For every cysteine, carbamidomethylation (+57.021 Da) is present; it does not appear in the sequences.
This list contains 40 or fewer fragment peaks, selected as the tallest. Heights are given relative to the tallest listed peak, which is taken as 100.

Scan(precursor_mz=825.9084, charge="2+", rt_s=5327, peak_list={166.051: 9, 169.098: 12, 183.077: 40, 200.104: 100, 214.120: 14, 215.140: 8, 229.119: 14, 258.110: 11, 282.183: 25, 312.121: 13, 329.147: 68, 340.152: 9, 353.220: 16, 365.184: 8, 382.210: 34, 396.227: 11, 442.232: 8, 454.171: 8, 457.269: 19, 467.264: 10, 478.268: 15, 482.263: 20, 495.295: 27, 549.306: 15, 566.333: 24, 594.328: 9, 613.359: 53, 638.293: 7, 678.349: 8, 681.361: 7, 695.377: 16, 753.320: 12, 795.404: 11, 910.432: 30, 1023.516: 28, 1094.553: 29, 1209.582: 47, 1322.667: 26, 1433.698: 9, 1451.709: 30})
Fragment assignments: {"183.077": "b2-NH3", "200.104": "b2", "229.119": "y2-H2O", "258.110": "internal-QE", "312.121": "b3-NH3", "329.147": "b3", "442.232": "b4", "454.171": "internal-DNSH", "457.269": "y4", "594.328": "y5", "681.361": "y6", "795.404": "y7", "910.432": "y8", "1023.516": "y9", "1094.553": "y10", "1209.582": "y11", "1322.667": "y12", "1433.698": "y13-H2O", "1451.709": "y13"}
Match: AQELDALDNSHPIEV
ID confidence: 0.99
Modifications: none
Formula: C70H111N19O27
Precursor mass error: +7.6 ppm
Backbone bonds with an ion: 10 of 14
Precursor neutral mass: 1649.802 Da
Residues the ladder does not order: A1-Q2, P12-V15

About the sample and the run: This one is from Homo sapiens. Sample conditions: material: saliva; clinical group: healthy; fraction: 2. Peptide fragmentation: HCD.